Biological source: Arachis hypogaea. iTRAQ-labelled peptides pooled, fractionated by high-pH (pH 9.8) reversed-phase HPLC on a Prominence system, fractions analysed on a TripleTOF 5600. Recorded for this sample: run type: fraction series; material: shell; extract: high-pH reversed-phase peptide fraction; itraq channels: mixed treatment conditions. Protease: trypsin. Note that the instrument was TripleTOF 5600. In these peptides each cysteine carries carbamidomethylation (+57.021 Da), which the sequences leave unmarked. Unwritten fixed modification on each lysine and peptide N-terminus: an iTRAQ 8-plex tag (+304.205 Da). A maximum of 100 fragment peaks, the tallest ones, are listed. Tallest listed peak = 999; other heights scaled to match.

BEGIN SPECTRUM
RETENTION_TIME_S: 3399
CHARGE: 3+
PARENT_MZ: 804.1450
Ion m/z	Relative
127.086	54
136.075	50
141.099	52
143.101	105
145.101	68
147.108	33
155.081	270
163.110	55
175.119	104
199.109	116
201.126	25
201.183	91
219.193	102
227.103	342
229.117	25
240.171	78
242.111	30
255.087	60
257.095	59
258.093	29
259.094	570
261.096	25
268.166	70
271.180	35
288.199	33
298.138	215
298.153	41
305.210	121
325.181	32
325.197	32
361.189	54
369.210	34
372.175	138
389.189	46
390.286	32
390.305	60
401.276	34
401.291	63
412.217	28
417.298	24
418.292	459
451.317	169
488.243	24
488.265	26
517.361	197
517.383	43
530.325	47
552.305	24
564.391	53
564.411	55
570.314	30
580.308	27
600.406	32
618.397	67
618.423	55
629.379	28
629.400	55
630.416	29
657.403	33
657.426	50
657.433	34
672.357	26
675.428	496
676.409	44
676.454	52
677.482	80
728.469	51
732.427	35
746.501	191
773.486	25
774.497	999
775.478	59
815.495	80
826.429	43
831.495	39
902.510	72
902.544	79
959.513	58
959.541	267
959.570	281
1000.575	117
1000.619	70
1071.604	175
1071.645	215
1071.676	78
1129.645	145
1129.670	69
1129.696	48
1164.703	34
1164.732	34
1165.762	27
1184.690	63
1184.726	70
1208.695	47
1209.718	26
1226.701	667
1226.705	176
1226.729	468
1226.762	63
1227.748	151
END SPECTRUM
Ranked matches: {"IVTGVPEAIPGIGSSVVELLR": "very high, 99%"}
Chemical formula: C102[13C]7H188N27[15N]O32 | Calculated monoisotopic mass: 2409.4150 Da | Cleavages seen: 17 of 20 | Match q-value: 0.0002
Fragment ions: 175.119: y1 +R | 288.199: y2 +L | 401.291: y3 +L | 530.325: y4 +E | 629.400: y5 +V | 728.469: y6 +V | 815.495: y7 +S | 902.544: y8 +S | 959.541: y9 +G | 1129.670: y11 +GI | 1226.705: y12 +P | 418.292: b1 +I | 517.361: b2 +V | 618.423: b3 +T | 675.428: b4 +G | 774.497: b5 +V | 1071.645: b8 +PEA | 1184.726: b9 +I | 271.180: y2-NH3 | 1208.695: y12-H2O | 600.406: b3-H2O | 657.426: b4-H2O | 390.305: a1 | 746.501: a5 | 268.166: IPG internal | 298.138: PEA internal | 412.217: PGIGS internal | 305.210: cleaved tag